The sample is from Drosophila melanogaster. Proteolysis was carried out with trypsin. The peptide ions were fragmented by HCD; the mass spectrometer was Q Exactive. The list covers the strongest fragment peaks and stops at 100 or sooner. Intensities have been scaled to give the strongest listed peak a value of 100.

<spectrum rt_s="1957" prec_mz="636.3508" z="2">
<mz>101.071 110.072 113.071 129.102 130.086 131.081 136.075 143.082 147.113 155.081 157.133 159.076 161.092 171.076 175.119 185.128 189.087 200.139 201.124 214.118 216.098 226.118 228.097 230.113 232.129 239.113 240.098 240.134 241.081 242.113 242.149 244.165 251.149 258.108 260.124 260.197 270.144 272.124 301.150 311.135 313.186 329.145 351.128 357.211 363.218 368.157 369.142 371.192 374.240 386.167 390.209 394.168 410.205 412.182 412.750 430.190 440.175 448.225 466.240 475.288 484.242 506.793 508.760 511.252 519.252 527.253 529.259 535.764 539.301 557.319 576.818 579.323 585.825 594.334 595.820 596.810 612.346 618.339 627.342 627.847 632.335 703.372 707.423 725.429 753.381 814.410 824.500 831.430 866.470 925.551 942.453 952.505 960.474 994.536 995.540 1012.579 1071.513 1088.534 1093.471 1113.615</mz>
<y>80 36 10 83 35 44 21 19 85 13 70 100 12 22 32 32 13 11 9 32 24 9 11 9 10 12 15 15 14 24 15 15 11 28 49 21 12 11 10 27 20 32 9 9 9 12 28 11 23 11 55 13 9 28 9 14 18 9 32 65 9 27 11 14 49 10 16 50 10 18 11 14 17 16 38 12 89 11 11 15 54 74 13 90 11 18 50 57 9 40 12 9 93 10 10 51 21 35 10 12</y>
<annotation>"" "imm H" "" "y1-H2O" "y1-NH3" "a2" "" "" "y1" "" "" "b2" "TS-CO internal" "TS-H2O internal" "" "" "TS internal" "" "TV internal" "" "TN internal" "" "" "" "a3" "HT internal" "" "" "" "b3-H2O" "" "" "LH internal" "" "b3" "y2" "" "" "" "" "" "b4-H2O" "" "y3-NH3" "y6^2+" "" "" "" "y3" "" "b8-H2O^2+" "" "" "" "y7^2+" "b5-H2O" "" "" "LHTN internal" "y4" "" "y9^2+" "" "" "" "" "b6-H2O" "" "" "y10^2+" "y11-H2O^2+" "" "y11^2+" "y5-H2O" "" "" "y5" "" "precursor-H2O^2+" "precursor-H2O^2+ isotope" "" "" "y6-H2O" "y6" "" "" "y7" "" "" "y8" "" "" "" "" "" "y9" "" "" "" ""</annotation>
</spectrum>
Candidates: {"TGTSTVLHTNIK": 0.99}
Formula: C54H94N16O19
Calculated mass: 1270.6881 Da
Protein: Proteasome subunit beta (Prosbeta2, O17312)
Residues: 245-256
Taxon: Drosophila melanogaster
Measured neutral mass: 1270.687 Da